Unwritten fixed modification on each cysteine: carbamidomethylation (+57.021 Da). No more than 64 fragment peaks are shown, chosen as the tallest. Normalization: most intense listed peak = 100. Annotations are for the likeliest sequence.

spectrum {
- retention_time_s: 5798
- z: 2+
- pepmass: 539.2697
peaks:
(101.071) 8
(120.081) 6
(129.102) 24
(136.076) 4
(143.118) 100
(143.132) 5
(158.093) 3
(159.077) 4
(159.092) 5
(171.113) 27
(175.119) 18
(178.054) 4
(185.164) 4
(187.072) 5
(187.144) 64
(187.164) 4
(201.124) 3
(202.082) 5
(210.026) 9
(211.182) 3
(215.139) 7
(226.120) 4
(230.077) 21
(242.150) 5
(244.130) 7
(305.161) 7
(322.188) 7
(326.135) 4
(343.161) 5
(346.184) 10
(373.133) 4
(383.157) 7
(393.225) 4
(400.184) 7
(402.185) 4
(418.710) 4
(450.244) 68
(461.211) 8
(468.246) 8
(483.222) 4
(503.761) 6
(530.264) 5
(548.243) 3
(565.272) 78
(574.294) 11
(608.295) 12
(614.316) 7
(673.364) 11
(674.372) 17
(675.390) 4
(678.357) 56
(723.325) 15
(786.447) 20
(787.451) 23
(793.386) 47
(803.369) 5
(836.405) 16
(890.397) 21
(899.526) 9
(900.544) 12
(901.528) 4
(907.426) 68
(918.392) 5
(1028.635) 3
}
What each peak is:
143.118 a2
565.272 y5
450.244 y4
907.426 y8
678.357 y6
793.386 y7
171.113 b2
230.077 int ND
890.397 y8-NH3
175.119 y1
383.157 b4-NH3
305.161 y2-NH3
322.188 y2
400.184 b4
120.081 imm(F)
530.264 prec-H2O++
343.161 int LND
202.082 int ND-CO
393.225 y3
548.243 y5-NH3
158.093 y1-NH3
Likeliest peptide: GLNDLDGAFR (0.99)
Modified residues: none
Chemical formula: C46H72N14O16
Precursor mass error: -0.2 ppm
Share of listed intensity explained: 59%
Species: Saccharomyces cerevisiae
Order not shown by the fragments: G1-L2
Likely interfering peptide: TIADADKIIVLDNGR/3 at m/z 538.63, with b2 215.139, y3 346.184, y4 461.211, y5 574.294, y6 673.364, y7 786.447, y8 899.526

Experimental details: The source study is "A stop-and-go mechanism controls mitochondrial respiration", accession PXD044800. organism=Saccharomyces cerevisiae. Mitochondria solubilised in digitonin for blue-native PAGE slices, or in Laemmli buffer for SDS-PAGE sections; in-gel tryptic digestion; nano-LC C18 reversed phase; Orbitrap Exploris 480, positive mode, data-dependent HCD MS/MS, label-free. The protease used was trypsin. These spectra were measured on Orbitrap Exploris 480.